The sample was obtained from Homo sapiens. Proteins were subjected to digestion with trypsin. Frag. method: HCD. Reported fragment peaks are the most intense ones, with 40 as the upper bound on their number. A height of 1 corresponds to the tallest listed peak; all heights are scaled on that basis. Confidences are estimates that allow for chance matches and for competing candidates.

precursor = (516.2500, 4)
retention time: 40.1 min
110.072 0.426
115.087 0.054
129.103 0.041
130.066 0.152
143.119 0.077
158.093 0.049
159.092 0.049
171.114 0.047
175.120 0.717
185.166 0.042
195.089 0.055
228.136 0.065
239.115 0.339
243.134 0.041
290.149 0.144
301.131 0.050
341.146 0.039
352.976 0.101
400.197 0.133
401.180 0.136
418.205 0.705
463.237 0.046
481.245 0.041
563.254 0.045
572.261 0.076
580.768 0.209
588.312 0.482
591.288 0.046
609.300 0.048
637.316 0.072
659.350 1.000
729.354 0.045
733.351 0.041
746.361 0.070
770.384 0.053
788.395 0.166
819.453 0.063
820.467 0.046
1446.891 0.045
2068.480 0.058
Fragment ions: 659.350: y6, 175.120: y1, 418.205: y3, 588.312: y5, 110.072: immonium H, 239.115: b2, 788.395: y7, 290.149: y2, 401.180: y3-17, 400.197: y3-18, 143.119: internal AV-28, 572.261: b9-18^2+, 746.361: b6, 228.136: internal VQ, 770.384: y7-18, 301.131: internal NW, 159.092: immonium W, 158.093: y1-17, 609.300: b5, 171.114: internal AV, 591.288: b5-18, 463.237: b4-18, 243.134: internal LE, 481.245: b4
Matches: {"HTLEQHNWN[Deamidated]IEAAVQDR": "35%", "HTLEQHNWNIEAAVQDR selected as M+1": "30%", "HTLEQHN[Deamidated]WNIEAAVQDR": "30%"}
Protein's organism: Homo sapiens; Measured neutral mass: 2060.971 Da